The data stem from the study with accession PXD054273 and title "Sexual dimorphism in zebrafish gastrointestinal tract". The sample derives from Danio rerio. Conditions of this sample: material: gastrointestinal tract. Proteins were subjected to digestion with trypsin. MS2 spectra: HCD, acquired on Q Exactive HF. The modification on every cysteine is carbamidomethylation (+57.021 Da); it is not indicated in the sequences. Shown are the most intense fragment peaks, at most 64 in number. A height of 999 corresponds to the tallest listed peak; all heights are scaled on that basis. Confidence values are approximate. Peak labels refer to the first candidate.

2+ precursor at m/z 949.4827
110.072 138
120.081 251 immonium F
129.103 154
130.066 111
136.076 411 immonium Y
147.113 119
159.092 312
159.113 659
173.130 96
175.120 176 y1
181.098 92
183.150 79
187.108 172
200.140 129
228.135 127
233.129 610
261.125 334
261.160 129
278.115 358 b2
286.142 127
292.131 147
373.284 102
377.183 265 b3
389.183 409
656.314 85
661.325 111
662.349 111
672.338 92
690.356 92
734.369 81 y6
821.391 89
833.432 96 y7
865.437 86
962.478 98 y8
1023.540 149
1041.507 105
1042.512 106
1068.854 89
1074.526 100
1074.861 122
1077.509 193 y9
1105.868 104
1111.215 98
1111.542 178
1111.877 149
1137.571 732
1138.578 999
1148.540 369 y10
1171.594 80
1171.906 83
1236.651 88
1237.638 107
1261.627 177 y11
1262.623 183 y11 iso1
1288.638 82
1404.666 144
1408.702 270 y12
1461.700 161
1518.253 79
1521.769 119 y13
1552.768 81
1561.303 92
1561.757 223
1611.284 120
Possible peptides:
1) YNVLFIADEVQTGLCR 0.90
PTMs: only the fixed ones
Calculated mass: 1896.9404 Da
Precursor error: +5.5 ppm
Intensity explained: 25%
Bond coverage: 10 of 15
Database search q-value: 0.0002
From protein: Ornithine aminotransferase, mitochondrial isoform X1 (oat, A0AC58GW67)
Position in protein: 261-276
Taxon: Danio rerio
Precursor neutral mass: 1896.951 Da